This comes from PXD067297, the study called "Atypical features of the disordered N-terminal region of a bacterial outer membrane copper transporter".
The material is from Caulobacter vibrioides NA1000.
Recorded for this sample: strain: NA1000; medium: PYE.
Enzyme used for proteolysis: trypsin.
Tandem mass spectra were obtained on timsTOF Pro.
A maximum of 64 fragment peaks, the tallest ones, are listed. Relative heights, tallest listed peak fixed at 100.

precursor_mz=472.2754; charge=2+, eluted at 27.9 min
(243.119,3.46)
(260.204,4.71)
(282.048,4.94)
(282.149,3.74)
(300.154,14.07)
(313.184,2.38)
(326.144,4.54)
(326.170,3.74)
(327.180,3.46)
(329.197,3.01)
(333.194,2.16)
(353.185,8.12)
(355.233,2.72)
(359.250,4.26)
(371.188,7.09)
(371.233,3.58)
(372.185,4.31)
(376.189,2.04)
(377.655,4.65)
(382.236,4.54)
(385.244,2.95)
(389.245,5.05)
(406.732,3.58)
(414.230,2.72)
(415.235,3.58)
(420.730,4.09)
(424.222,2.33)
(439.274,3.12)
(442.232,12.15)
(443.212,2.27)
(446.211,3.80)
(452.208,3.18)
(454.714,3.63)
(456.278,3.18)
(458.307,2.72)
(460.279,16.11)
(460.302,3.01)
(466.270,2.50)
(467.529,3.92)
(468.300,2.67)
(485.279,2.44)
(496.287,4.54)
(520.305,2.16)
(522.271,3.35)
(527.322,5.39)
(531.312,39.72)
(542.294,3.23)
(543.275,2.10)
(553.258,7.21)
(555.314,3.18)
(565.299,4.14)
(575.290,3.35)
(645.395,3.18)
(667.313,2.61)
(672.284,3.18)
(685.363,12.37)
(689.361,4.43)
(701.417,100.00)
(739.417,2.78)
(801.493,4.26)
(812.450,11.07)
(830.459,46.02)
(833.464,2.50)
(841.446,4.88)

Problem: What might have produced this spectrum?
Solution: LEGLAAEIK
Chance of being right: 99%
Alternative assignments: none

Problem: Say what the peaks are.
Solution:
389.245,y3+ +EIK
460.279,y4+ +A
531.312,y5+ +A
701.417,y7+ +GL
830.459,y8+ +E
300.154,b3+ +LEG
555.314,b6+ +LAA
371.233,y3-H2O+
812.450,y8-H2O+
406.732,y8-H2O++
282.149,b3-H2O+
466.270,b5-H2O+
313.184,internal GLAA

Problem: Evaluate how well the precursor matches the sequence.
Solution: Theoretical m/z 472.2766; mass error -2.5 ppm.

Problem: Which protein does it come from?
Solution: Ketoacyl reductase hetN (hetN, A0A0H3C620), residues 40 to 48.